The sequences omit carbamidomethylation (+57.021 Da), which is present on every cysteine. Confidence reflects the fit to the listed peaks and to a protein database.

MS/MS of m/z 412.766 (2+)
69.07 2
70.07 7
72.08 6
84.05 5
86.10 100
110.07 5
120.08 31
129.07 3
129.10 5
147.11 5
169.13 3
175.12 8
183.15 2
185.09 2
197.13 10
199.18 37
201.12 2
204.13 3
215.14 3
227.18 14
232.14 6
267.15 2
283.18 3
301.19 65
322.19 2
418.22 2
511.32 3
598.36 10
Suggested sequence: ILSPIPGK, 99%
Modifications: none
Intensity explained: 74%
Cleavages seen: 5 of 7
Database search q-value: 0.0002
What each peak is:
70.07	immonium P
86.10	immonium L/I
129.10	y1-18
147.11	y1
185.09	internal SP
199.18	a2
201.12	internal LS
204.13	y2
227.18	b2
283.18	y3-18
301.19	y3
511.32	y5
598.36	y6

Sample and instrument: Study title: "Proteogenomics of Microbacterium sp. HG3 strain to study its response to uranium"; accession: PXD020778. The material is from Microbacterium sp. Experimental condition: strain: HG3. For digestion, trypsin was used. Recorded on Q Exactive HF.